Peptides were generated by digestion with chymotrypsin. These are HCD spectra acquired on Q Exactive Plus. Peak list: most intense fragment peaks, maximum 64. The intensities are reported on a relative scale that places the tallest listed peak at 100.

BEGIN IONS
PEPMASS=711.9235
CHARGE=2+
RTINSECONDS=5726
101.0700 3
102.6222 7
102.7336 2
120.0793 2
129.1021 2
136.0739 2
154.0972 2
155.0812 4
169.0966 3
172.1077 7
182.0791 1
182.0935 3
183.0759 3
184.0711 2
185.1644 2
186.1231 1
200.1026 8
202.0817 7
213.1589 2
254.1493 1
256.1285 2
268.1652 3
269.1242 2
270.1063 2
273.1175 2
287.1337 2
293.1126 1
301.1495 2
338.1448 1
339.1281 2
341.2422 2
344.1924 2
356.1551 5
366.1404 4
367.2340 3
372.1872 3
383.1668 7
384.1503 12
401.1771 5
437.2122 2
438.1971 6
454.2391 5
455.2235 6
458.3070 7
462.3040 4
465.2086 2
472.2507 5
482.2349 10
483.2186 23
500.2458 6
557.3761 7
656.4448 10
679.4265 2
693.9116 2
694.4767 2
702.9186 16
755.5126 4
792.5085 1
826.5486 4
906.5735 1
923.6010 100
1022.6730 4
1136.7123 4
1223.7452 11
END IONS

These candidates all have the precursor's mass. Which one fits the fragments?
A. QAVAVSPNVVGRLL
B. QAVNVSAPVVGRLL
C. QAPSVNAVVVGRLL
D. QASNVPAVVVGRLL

Pick D, QASNVPAVVVGRLL. Count of matched b and y ions: 5 for A, 5 for B, 7 for C and 14 for D.

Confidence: almost certain
Peaks accounted for: 923.6010 y9, 483.2186 b5-NH3, 702.9186 precursor-H2O²⁺, 384.1503 b4-NH3, 1223.7452 y12, 482.2349 b5-H2O, 656.4448 y6, 200.1026 b2, 557.3761 y5, 202.0817 int(SN), 458.3070 y4, 383.1668 b4-H2O, 172.1077 a2, 500.2458 b5, 401.1771 b4, 472.2507 a5, 826.5486 y8, 1022.6730 y10, 1136.7123 y11, 755.5126 y7, 462.3040 y9²⁺, 182.0935 b2-H2O, 372.1872 int(ASNV), 101.0700 a1, 367.2340 int(VPAV), 169.0966 int(PA), 268.1652 int(VPA), 183.0759 b2-NH3, 287.1337 b3, 270.1063 b3-NH3, 273.1175 int(ASN), 301.1495 int(SNV), 269.1242 b3-H2O, 184.0711 int(SN-H2O), 906.5735 y9-NH3